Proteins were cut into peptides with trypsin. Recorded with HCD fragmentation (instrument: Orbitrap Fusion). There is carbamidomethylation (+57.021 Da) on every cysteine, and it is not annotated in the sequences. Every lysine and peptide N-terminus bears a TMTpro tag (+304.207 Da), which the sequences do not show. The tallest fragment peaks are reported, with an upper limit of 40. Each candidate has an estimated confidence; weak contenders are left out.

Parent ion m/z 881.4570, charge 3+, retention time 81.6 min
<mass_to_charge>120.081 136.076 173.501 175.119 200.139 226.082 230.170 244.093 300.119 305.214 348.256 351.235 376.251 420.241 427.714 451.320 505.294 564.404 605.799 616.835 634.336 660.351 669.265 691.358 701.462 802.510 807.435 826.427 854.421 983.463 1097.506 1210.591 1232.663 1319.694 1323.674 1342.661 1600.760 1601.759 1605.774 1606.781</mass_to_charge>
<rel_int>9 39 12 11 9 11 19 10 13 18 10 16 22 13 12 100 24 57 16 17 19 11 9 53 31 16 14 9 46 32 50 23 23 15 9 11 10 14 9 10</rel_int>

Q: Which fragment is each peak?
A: {"y1": 451.32, "y2": 564.40, "y3": 701.46, "y3(2+)": 351.24, "y4": 802.51, "y8": 1232.66, "y8(2+)": 616.84, "y9": 1319.69, "y9(2+)": 660.35, "b1": 376.25, "b2": 505.29, "b3": 634.34, "b4": 691.36, "b5": 854.42, "b6": 983.46, "b7": 1097.51, "b8": 1210.59, "b9": 1323.67, "a1": 348.26, "a5": 826.43, "EN-H2O internal": 226.08, "EN internal": 244.09, "PSD internal": 300.12, "PSDMTH internal": 669.27, "imm. Y": 136.08, "tag ion": 305.21}

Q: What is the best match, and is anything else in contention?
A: AEEGYENLLSPSDMTHIK, probability 99%